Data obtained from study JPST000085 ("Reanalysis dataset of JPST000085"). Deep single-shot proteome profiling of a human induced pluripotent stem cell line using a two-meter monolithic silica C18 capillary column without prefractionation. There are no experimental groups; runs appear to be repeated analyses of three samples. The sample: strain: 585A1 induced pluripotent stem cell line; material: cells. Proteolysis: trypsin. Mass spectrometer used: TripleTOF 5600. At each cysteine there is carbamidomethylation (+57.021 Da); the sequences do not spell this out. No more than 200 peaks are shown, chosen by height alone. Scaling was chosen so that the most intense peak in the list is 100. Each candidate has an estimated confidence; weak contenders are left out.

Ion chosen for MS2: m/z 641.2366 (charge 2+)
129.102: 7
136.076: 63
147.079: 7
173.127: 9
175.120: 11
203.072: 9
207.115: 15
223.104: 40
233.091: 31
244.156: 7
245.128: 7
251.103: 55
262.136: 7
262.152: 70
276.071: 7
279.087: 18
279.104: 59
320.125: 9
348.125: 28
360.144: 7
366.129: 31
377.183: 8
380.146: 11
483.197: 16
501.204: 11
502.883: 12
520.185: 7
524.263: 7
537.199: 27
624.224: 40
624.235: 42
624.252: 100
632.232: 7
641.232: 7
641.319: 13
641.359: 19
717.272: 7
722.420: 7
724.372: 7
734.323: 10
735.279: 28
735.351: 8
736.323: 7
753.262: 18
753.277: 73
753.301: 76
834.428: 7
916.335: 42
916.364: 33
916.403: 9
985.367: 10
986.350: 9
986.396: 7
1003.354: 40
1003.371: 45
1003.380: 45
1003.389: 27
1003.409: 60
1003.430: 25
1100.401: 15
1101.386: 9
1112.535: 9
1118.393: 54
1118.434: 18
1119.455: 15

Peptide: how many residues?
Number of residues: 10.

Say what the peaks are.
y1 (175.120), y2 (262.152), y3 (377.183), y4 (537.199), y5 (624.235), y6 (753.277), y7 (916.335), y8 (1003.380), y9 (1118.393), b3 (366.129), y2-NH3 (245.128), y3-NH3 (360.144), y4-NH3 (520.185), y6-H2O (735.279), y8-H2O (985.367), y8-NH3 (986.350), y9-H2O (1100.401), y9-NH3 (1101.386), b3-H2O (348.125), a2 (251.103), precursor-H2O^2 (632.232), precursor^2 (641.232), int. SYE (380.146), imm(Y) (136.076)

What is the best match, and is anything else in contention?
YDSYESCDSR
Assignment confidence: 0.99

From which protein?
A-kinase anchor protein 8-like (AKAP8L, Q9ULX6), residues 122 to 131.